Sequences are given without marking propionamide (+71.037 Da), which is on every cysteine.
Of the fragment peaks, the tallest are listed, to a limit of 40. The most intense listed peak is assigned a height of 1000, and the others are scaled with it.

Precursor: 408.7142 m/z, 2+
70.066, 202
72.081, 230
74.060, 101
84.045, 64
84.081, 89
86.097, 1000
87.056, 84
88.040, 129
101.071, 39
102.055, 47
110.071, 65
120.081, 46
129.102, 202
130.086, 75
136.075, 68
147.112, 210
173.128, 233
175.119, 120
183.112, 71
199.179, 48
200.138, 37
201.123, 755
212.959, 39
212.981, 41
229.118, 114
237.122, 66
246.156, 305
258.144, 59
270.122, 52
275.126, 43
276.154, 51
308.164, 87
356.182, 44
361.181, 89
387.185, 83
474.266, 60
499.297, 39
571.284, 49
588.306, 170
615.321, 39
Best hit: DLNIDAR [99%]
Modified residues: none; Calculated mass: 815.4137 Da; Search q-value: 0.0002; Source protein: WD repeat-containing protein 81 (WDR81, A0A3S5ZPK5); Neutral mass: 815.414 Da
Ions assigned: 175.119 y1 | 246.156 y2 | 361.181 y3 | 474.266 y4 | 588.306 y5 | 229.118 b2 | 88.040 a1 | 201.123 a2 | 86.097 imm L/I | 87.056 imm N

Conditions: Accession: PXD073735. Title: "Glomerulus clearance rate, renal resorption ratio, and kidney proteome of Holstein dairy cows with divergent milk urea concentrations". Sampled organism(s): Bos taurus. The sample: strain: German Holstein; material: kidney cortex and medulla; medium: total mixed ration, 15% crude protein. Cleavage enzyme: trypsin. Source instrument: Q Exactive HF.